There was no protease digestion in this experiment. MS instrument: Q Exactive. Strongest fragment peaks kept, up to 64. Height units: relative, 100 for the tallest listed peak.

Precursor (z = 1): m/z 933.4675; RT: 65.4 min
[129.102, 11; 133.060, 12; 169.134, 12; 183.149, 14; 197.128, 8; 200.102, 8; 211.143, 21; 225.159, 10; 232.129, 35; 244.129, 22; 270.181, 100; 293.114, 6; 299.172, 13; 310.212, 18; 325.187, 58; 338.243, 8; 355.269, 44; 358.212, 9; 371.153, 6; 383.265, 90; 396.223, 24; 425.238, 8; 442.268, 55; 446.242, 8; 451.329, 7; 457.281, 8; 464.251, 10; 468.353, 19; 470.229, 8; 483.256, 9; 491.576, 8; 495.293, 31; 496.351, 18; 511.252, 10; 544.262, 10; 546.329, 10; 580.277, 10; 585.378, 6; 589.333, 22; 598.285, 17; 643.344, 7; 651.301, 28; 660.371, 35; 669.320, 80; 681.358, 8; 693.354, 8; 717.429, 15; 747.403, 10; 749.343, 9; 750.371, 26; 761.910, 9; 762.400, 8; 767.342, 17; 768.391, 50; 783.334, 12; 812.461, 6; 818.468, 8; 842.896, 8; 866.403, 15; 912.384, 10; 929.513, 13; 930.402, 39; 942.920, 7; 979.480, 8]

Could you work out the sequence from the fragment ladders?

A neutral mass of 932.460 Da follows from the precursor at m/z 933.4675 with charge 1+.

y series, C-terminal residue first, counted from water plus a proton (19.018):
y ion 464.251: +445.233 = an unassigned stretch
y ion 660.371: +196.120 = a gap consistent with P + V
y ion 747.403: +87.032 = S
The gap from the last y ion to the whole peptide (MH+) is 186.06, which corresponds to a gap consistent with W, or A + D, or E + G

Starting from a proton (1.007), the b series reads from the N-terminus:
b ion 371.153: +370.146 = an unassigned stretch
b ion 470.229: +99.076 = V
b ion 598.285: +128.056 = Q
b ion 669.320: +71.035 = A
b ion 768.391: +99.071 = V
(MH+ - H2O) less the final b ion: 147.07 = F

Between the cleavages of b 371.153 and y 660.371, by the precursor mass: 97.05 = P

These singly charged ions give only part of the sequence: [gap 186.06]SPVQAVF.

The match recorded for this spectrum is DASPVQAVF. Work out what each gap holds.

The gap of 186.06 is DA, calculated 186.064.
Total: 932.460 Da calculated, 932.460 Da from the precursor.

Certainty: 0.99
Annotation: 464.251: y4, 660.371: y6, 747.403: y7, 371.153: b4, 470.229: b5, 598.285: b6, 669.320: b7, 768.391: b8, 446.242: y4-H2O, 643.344: y6-NH3, 580.277: b6-H2O, 750.371: b8-H2O, 299.172: VQA internal, 325.187: PVQ internal, 396.223: PVQA internal, 495.293: PVQAV internal